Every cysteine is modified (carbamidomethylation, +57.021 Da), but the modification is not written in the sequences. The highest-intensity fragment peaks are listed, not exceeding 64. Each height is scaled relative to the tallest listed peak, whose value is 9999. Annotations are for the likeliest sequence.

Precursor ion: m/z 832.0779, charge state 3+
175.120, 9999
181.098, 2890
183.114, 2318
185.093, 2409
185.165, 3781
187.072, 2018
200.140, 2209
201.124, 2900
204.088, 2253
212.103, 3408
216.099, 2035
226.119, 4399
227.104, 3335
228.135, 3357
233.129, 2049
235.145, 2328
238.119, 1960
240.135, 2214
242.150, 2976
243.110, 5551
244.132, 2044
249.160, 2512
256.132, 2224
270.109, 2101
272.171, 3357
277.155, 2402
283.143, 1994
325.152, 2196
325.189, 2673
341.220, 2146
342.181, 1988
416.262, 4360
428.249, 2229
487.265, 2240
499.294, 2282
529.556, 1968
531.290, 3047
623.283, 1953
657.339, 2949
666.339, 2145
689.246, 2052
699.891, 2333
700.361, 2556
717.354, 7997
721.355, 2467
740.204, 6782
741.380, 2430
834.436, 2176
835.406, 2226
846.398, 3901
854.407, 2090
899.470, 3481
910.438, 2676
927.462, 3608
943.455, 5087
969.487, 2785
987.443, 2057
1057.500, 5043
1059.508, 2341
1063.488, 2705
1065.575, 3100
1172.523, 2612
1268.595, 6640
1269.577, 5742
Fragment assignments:
m/z 175.12: y1
m/z 717.35: y6
m/z 1268.60: y12
m/z 943.46: y8
m/z 1057.50: y10
m/z 416.26: y3
m/z 846.40: y7
m/z 927.46: b8
m/z 899.47: a8
m/z 212.10: internal GGP
m/z 531.29: y4
m/z 910.44: b8-NH3
m/z 741.38: b7
m/z 499.29: b5
m/z 428.25: b4
Candidate sequences:
- KIDAAQNWLADPNGGPEGEDQIR, 99%
Modified residues: none
Calculated monoisotopic mass: 2493.1884 Da
Mass error: +9.4 ppm
Share of listed intensity explained: 33%
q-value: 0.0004
Precursor neutral mass: 2493.212 Da
Stretches of unproven order: K1-A4, Q6-N7, L9-D11, P12-N13, G18-E19, Q21-I22

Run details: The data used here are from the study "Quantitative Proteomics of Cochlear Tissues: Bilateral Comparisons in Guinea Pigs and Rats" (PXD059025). Species in the dataset: Rattus norvegicus and Cavia porcellus. Whole cochlea protein extraction, SDS-PAGE separation (about 90 µg protein), in-gel trypsin digestion of gel slices; nanoLC (UltiMate 3000) on Q Exactive Orbitrap, data-dependent top-10 MS/MS, label-free. Sample conditions: run type: fraction series; material: cochlea (whole tissue); health: healthy; extract: SDS-PAGE in-gel trypsin digest; fraction: gel slice 3. For digestion, trypsin was used. Acquired on Q Exactive with HCD.